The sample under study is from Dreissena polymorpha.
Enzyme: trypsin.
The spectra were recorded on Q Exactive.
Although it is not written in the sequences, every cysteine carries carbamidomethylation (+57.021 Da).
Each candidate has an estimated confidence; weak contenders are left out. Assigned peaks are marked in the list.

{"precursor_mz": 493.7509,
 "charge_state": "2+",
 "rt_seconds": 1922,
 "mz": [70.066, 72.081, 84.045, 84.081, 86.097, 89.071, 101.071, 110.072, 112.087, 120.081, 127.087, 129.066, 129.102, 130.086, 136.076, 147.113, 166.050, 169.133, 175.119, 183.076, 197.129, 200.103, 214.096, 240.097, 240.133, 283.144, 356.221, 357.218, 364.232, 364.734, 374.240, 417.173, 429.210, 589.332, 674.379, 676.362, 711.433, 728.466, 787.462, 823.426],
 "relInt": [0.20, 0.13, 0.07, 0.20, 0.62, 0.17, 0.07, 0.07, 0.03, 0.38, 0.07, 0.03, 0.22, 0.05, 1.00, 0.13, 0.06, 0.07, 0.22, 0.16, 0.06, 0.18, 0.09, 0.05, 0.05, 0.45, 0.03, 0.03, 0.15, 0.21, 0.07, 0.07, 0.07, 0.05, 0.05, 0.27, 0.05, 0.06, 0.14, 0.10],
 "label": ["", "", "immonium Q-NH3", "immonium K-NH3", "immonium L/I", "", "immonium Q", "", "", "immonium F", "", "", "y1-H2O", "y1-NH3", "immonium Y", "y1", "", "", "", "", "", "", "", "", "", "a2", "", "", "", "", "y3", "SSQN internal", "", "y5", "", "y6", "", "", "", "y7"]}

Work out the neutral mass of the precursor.
985.487 Da = 2 × (m/z − 1.00728).

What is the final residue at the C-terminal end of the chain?
Lysine, symbol K.

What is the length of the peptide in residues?
Length: 8 residues.

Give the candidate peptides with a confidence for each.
{"YFSSQNLK": "99%"}

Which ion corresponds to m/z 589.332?
Ion: y5. m/z: 589.332. Corresponds to the last 5 residues (SQNLK), charge 1+.

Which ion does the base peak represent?
The peak at m/z 136.076 belongs to immonium Y, i.e. the immonium ion of tyrosine.

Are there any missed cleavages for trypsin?
There are none.

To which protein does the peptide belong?
Constitutive coactivator of PPAR-gamma-like protein 1 (DPMN_118690, A0A9D4JLZ0), residues 197 to 204.